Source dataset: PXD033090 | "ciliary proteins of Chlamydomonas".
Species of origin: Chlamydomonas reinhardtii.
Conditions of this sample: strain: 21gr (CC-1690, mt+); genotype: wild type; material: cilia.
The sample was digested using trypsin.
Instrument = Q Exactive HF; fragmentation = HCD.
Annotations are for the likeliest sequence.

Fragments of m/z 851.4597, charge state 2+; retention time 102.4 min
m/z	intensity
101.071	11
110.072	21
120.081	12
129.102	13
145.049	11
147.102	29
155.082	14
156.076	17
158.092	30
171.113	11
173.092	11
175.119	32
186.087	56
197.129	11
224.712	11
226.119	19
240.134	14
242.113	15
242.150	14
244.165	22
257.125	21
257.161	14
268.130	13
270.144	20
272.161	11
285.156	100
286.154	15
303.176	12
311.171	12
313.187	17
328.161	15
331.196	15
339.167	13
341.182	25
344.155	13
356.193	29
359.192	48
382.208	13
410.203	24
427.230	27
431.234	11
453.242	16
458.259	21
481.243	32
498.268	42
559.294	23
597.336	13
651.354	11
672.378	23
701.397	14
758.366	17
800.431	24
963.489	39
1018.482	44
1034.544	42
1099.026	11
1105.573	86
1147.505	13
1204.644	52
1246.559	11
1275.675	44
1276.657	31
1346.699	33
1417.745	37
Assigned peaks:
- 175.119: y1
- 303.176: y2
- 431.234: y3
- 559.294: y4
- 672.378: y5
- 800.431: y6
- 963.489: y7
- 1034.544: y8
- 1105.573: y9
- 1204.644: y10
- 1275.675: y11
- 1346.699: y12
- 1417.745: y13
- 186.087: b2
- 285.156: b3
- 356.193: b4
- 427.230: b5
- 498.268: b6
- 597.336: b7
- 286.154: y2-17
- 268.130: b3-17
- 339.167: b4-17
- 410.203: b5-17
- 481.243: b6-17
- 651.354: b8-17
- 158.092: a2
- 257.161: a3
- 171.113: internal AV
- 242.150: internal QL
- 257.125: internal QQ
- 313.187: internal AVAA
- 101.071: Q immonium
Proposed peptide: NAVAAAVAAYQLQQQR
How sure: secure
Molecular formula: C73H120N24O23
Monoisotopic mass: 1700.8958 Da
Mass error: +5.3 ppm
Explained intensity: 63%
Bond coverage: 14 of 15
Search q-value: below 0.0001
Protein match: Flagellar associated protein (CHLRE_16g654150v5, A0A2K3CT22)